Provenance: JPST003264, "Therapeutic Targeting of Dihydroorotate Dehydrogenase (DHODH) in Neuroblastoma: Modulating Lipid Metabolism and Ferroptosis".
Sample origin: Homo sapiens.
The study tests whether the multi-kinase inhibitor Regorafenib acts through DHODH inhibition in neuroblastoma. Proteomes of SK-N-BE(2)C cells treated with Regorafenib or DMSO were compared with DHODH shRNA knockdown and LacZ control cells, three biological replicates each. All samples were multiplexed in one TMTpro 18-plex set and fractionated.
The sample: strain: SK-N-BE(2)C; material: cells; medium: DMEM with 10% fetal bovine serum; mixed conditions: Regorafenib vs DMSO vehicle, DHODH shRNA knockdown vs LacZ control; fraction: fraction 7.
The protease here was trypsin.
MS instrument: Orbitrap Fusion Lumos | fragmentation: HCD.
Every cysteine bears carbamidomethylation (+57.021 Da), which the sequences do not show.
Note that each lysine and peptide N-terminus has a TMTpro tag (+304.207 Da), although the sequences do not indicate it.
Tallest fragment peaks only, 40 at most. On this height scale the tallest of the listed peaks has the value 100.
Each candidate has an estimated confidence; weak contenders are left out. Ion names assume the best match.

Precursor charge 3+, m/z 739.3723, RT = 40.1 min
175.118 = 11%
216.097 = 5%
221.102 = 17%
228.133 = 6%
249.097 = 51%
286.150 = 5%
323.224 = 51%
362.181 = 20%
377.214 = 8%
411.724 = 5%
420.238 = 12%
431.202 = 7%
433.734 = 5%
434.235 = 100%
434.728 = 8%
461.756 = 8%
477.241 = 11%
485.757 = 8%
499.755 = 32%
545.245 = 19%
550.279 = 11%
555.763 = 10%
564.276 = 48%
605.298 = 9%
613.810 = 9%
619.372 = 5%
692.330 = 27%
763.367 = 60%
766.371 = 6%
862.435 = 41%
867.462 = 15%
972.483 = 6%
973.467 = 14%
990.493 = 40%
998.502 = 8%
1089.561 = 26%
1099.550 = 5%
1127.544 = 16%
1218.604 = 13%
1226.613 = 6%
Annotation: y1 = 175.12 | y4 = 477.24 | y5 = 605.30 | y6 = 692.33 | y7 = 763.37 | y8 = 862.44 | y9 = 990.49 | y10 = 1089.56 | y11 = 1218.60 | b4++ = 377.21 | b5 = 867.46 | b5++ = 434.24 | b6 = 998.50 | b6++ = 499.76 | b7 = 1127.54 | b7++ = 564.28 | b8 = 1226.61 | b8++ = 613.81 | y2-NH3 = 286.15 | y9-H2O = 972.48 | y9-NH3 = 973.47 | b7-NH3++ = 555.76 | a7 = 1099.55 | int SQ = 216.10 | int VQ = 228.13
Ranked matches:
1. Q(-nh3)HLSNMEVQVASQSSQR	65%
Neutral mass: 2215.095 Da